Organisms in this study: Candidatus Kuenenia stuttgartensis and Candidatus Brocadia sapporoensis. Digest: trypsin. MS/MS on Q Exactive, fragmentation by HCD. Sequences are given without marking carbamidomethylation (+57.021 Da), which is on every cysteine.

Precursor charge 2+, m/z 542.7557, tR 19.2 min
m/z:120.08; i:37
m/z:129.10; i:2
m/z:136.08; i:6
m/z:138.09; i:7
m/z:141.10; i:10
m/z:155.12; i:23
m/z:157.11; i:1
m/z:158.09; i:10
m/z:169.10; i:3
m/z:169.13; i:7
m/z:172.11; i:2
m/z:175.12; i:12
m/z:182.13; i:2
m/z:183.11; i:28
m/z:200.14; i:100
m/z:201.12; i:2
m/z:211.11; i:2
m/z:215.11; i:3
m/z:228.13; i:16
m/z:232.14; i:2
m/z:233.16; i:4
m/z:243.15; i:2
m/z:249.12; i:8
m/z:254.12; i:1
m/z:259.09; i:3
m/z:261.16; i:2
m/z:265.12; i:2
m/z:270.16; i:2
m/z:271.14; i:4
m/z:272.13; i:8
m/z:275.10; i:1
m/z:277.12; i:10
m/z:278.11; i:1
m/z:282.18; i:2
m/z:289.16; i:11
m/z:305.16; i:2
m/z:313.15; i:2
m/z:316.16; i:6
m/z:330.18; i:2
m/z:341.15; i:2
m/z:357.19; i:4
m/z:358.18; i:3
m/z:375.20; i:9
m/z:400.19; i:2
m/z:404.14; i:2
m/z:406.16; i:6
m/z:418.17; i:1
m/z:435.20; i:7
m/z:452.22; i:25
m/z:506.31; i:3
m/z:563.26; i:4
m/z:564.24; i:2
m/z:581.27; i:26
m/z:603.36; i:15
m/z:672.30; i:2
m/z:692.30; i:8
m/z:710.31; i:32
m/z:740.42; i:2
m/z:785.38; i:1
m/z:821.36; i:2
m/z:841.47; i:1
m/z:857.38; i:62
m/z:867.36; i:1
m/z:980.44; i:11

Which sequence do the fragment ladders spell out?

Neutral precursor mass: 1083.497 Da, from m/z 542.7557 at charge 2+.

y ions in order from the C-terminus, measured from water plus a proton (19.018):
y1 175.12: +156.10 = R
y2 232.14: +57.02 = G
y3 289.16: +57.02 = G
y4 452.22: +163.06 = Y
y5 581.27: +129.05 = E
y6 710.31: +129.04 = E
y7 857.38: +147.07 = F
Intact peptide (MH+) less the final y ion: 227.12 = maybe A + R, or L/I + N, or Q + V; order not shown

Start at 1.007 (a proton) and follow the b series from the N-terminus:
b2 228.13: +227.12 = maybe A + R, or L/I + N, or Q + V; order not shown
b3 375.20: +147.07 = F

Together the steps give <gap 227.12>FEEYGGR, with each open stretch written as its mass.

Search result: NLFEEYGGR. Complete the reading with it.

227.12: NL, 227.127 by calculation
Peptide mass: 1083.499 Da (calculated).

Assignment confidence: 0.99
Annotated peaks: y1 = 175.12, y2 = 232.14, y3 = 289.16, y4 = 452.22, y5 = 581.27, y6 = 710.31, y7 = 857.38, b2 = 228.13, b3 = 375.20, y1-H2O = 157.11, y1-NH3 = 158.09, y2-NH3 = 215.11, y3-NH3 = 272.13, y4-NH3 = 435.20, y5-H2O = 563.26, y5-NH3 = 564.24, y6-H2O = 692.30, b2-NH3 = 211.11, b3-H2O = 357.19, b3-NH3 = 358.18, a2 = 200.14, LF-CO internal = 233.16, FE-CO internal = 249.12, EE internal = 259.09, LF internal = 261.16, FE internal = 277.12, YGG internal = 278.11, FEE internal = 406.16, imm F = 120.08, imm Y = 136.08